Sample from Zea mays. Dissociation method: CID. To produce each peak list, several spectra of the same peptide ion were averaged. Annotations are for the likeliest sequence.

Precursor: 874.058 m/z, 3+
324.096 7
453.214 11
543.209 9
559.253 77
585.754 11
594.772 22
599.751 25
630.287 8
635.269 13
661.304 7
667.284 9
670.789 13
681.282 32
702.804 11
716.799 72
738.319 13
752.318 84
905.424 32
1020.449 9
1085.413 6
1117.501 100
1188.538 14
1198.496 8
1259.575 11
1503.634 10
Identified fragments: 661.304 -> y6, 905.424 -> y8 +PF, 453.214 -> y8^2, 1020.449 -> y9 +D, 1117.501 -> y10 +P, 559.253 -> y10^2, 1188.538 -> y11 +A, 594.772 -> y11^2, 1259.575 -> y12 +A, 630.287 -> y12^2, 324.096 -> b2 +YC[Carbamidomethyl], 1085.413 -> b8, 543.209 -> b8^2, 1198.496 -> b9 +L, 599.751 -> b9^2, 681.282 -> b10^2 +Y, 716.799 -> b11^2 +A, 1503.634 -> b12 +A, 752.318 -> b12^2
Call: YC[Carbamidomethyl]YNRPC[Carbamidomethyl]ALYAAPDPFGQEAEK (confidence 90%)
PTMs: carbamidomethylation on C2 and carbamidomethylation on C7 | Molecular formula: C116H166N30O36S2 | Calculated mass: 2619.1522 Da | Explained intensity: 89%